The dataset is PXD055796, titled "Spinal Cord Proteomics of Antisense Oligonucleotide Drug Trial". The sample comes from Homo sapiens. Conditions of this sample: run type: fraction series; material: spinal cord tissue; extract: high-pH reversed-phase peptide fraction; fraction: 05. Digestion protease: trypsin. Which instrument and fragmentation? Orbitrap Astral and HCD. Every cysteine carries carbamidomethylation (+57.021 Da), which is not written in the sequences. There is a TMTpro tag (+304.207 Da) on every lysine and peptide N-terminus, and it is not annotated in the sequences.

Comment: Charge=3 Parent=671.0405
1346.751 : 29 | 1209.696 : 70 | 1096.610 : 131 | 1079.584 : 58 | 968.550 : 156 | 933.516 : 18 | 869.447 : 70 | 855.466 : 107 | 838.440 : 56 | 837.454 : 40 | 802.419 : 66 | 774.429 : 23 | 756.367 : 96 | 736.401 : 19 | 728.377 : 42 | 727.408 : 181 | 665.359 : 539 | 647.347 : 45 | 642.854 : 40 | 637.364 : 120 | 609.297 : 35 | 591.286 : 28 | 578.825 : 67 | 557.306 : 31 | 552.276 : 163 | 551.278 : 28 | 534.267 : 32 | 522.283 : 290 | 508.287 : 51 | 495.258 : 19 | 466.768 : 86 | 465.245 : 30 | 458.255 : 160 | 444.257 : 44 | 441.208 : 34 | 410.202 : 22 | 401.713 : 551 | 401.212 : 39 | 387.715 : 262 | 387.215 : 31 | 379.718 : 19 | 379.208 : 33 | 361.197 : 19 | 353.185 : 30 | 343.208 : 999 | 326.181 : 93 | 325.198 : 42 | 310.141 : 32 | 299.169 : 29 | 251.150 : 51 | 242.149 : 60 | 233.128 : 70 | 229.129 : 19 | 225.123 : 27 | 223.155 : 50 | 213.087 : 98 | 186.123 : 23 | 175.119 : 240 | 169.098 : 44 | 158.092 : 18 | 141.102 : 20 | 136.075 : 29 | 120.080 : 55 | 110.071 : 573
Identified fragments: 110.071 [immonium H] | 141.102 [int. PA-CO] | 158.092 [y1-NH3] | 169.098 [int. PA] | 175.119 [y1] | 213.087 [int. DP] | 223.155 [int. IH-CO] | 229.129 [y2-NH3] | 242.149 [int. LQ] | 251.150 [int. IH] | 299.169 [int. LQG] | 325.198 [y3-H2O] | 326.181 [y3-NH3] | 343.208 [y3] | 379.208 [int. HLQ] | 401.713 [b4 2+] | 441.208 [y4-NH3] | 458.255 [b5 2+] | 465.245 [b1] | 522.283 [b6 2+] | 534.267 [b2-H2O] | 552.276 [b2] | 557.306 [y5] | 578.825 [b7 2+] | 637.364 [a3] | 642.854 [b8 2+] | 647.347 [b3-H2O] | 665.359 [b3] | 727.408 [y7] | 774.429 [a4] | 802.419 [b4] | 837.454 [y8-H2O] | 838.440 [y8-NH3] | 855.466 [y8] | 968.550 [y9] | 1079.584 [y10-NH3] | 1096.610 [y10] | 1209.696 [y11] | 1346.751 [y12]
Interpretation: CSIHLQLQGLVDPAR (confidence 99%)
Mods: only the fixed ones
Elemental formula: C81[13C]7H148N24[15N]2O25S
Calculated mass: 2010.1005 Da
Matched intensity: 82%
Bond coverage: 11 of 14
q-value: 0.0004
From protein: Valine--tRNA ligase (VARS1, P26640)
Position in protein: 1185-1199
Organism: Homo sapiens
Measured neutral mass: 2010.100 Da